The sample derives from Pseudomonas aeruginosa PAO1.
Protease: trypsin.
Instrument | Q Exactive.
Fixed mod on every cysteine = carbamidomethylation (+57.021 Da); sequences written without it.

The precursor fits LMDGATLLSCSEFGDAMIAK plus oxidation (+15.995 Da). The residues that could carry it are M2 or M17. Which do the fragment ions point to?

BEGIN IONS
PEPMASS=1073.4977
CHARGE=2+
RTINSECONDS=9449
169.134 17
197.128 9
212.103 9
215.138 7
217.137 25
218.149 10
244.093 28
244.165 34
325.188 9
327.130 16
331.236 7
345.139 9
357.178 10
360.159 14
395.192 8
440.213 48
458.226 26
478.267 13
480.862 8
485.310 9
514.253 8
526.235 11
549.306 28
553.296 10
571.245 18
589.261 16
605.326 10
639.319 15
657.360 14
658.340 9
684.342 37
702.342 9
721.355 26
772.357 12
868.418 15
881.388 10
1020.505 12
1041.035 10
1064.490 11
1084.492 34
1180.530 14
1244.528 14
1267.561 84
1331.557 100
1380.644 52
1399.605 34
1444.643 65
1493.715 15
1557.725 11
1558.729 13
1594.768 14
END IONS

The modification is placed on M17, which gives LMDGATLLSCSEFGDAM(+15.99)IAK. With the modification on M17 there is a fit to y10 at 1084.492, y12 at 1331.557 and y13 at 1444.643; with it on M2 there is not.

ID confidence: 99%
Matched peaks: 197.13 (internal TL-H2O), 215.14 (internal TL), 217.14 (a2), 218.15 (y2), 244.09 (internal DGA), 331.24 (y3), 345.14 (internal DGAT), 360.16 (b3), 478.27 (y4), 485.31 (y5-CH4SO), 549.31 (y5), 571.25 (b6-H2O), 589.26 (b6), 684.34 (b7-H2O), 702.34 (b7), 721.36 (y7), 868.42 (y8), 1064.49 (parent-H2O++), 1084.49 (y10), 1180.53 (y11-CH4SO), 1244.53 (y11), 1267.56 (y12-CH4SO), 1331.56 (y12), 1380.64 (y13-CH4SO), 1444.64 (y13), 1557.73 (y14), 1558.73 (y14 isotope), 1594.77 (y15-CH4SO)